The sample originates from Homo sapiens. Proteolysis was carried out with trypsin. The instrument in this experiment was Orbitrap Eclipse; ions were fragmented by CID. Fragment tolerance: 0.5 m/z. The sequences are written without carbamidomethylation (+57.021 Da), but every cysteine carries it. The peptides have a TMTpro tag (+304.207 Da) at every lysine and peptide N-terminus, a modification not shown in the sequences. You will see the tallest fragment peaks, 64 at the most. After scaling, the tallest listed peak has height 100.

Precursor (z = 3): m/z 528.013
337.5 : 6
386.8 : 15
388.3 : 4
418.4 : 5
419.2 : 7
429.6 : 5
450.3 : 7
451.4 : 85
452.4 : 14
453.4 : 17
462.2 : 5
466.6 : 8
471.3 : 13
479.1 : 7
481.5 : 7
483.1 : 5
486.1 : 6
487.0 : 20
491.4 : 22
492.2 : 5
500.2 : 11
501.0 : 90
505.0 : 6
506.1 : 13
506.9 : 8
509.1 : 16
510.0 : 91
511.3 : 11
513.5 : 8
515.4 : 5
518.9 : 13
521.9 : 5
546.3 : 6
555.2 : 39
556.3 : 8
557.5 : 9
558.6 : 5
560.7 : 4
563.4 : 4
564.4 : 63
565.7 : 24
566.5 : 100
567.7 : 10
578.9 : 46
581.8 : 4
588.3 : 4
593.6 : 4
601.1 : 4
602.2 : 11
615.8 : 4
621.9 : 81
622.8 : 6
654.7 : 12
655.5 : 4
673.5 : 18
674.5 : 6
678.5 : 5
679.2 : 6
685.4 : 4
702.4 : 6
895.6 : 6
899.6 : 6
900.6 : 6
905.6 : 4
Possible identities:
1. M(+15.99)LNIILIK 0.85
2. something else 0.15
Monoisotopic mass: 1581.0185 Da
Share of listed intensity explained: 17%
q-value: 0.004
Organism: Homo sapiens
Measured neutral mass: 1581.017 Da
Interpreted peaks: 451.4 [y(1)]; 453.4 [b(5)²⁺]; 557.5 [b(7)-H2O²⁺ or y(7)-NH3²⁺]; 564.4 [y(2)]; 905.6 [b(5)]